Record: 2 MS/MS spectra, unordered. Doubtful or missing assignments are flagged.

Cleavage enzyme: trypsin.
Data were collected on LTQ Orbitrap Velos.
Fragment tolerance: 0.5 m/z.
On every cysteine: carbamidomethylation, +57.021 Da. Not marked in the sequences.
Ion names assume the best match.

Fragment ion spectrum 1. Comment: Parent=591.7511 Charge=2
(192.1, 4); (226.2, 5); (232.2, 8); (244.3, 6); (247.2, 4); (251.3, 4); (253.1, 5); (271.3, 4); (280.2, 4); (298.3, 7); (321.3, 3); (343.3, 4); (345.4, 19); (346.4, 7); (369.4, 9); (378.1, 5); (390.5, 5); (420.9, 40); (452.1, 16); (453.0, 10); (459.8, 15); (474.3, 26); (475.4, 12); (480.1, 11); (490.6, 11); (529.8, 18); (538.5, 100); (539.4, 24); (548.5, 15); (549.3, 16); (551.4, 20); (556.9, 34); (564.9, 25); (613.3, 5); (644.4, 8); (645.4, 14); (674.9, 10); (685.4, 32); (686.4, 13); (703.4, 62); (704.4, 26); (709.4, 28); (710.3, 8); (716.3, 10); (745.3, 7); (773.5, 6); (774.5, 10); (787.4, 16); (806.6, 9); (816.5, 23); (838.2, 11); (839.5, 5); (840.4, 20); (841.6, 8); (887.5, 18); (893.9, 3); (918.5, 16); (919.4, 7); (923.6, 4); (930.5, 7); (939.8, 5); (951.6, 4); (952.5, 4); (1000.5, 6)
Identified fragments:
703.4,y6
420.9,y7²⁺
685.4,y6-H2O
709.4,b6
474.3,y4
704.4,y6 13C
840.4,y7
345.4,y3
480.1,b4
838.2,b7
841.6,y7 13C
232.2,y2 or b2
710.3,b6 13C
Shortlist:
* CAQ[-17.0265]HNDELGR: likely, 70%
* something else: long shot, 30%

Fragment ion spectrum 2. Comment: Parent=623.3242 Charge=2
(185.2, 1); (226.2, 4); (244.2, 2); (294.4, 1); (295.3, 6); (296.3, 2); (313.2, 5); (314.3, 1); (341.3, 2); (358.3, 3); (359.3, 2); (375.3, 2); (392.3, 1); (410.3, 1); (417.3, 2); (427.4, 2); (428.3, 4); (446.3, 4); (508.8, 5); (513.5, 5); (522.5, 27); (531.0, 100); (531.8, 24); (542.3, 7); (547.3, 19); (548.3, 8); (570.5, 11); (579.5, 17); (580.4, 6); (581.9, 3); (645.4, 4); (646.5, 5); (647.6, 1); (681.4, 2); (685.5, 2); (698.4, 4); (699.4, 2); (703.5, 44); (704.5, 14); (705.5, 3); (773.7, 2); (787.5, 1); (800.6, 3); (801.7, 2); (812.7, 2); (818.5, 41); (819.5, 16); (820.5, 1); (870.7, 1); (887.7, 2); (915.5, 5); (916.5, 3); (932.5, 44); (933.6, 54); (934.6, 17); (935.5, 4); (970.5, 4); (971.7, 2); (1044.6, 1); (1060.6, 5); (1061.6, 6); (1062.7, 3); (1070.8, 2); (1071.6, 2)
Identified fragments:
933.6,y9
703.5,y7
818.5,y8
522.5,y10-H2O²⁺
547.3,y5
934.6,y9 13C
819.5,y8 13C
704.5,y7 13C
548.3,y5 13C
295.3,b3-H2O
1061.6,y10
915.5,y9-H2O
646.5,y6
313.2,b3
446.3,y4
1062.7,y10 13C
358.3,y3-NH3
375.3,y3
681.4,b7-H2O
685.5,y7-H2O
699.4,b7
410.3,b4-H2O
647.6,y6 13C
Shortlist:
* SPKN[+0.9840]DGVTATVR: very likely, 95%
Error: -1.8 ppm
Share of listed intensity explained: 49%
Backbone bonds with an ion: 8 of 11
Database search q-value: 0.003